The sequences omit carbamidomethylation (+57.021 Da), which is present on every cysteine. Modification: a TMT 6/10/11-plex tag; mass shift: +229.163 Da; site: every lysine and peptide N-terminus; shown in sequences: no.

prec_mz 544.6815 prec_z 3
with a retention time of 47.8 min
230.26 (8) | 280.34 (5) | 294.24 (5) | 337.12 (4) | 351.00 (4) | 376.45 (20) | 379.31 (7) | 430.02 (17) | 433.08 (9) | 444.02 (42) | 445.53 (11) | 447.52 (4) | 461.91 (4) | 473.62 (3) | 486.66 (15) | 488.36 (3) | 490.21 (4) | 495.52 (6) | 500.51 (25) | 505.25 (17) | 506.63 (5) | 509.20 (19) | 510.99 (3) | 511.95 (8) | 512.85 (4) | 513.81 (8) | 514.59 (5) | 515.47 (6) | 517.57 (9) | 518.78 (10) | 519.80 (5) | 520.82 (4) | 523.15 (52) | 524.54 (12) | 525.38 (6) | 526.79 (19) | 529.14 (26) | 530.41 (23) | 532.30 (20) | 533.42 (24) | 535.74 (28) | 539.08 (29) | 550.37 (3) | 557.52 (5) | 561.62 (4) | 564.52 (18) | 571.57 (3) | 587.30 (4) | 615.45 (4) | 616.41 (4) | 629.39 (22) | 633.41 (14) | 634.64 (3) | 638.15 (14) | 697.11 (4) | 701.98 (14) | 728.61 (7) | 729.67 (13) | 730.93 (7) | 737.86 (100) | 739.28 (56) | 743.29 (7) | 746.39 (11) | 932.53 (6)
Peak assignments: 376.45 = y1 +K; 505.25 = y2 +E; 633.41 = y3 +Q; 746.39 = y4 +L; 932.53 = y6 +GE; 523.15 = y7^2 +L; 587.30 = b1 +K; 444.02 = b4^2 +LGE; 500.51 = b5^2 +L; 564.52 = b6^2 +Q; 615.45 = y3-18; 729.67 = a3
Likeliest peptide: KLGELQEK
Certainty: 0.99
Error: +0.0 ppm | Backbone bonds with an ion: 6 of 7 | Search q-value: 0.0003 | Protein match: Golgin subfamily A member 2 (GOLGA2, Q08379) | Taxon: Homo sapiens | Order not fixed by the main ion series: G3-E4

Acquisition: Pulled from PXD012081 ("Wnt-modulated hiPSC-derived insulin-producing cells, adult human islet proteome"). The analysed material came from Homo sapiens. Sample details: run type: fraction series; material: hiPSC-derived pancreatic endocrine cells and adult pancreatic islets (mixed in TMT pool); extract: basic pH reversed-phase peptide fraction. Protein cleavage by trypsin. Recorded with CID fragmentation (instrument: Orbitrap Fusion). Fragment tolerance: 0.5 m/z.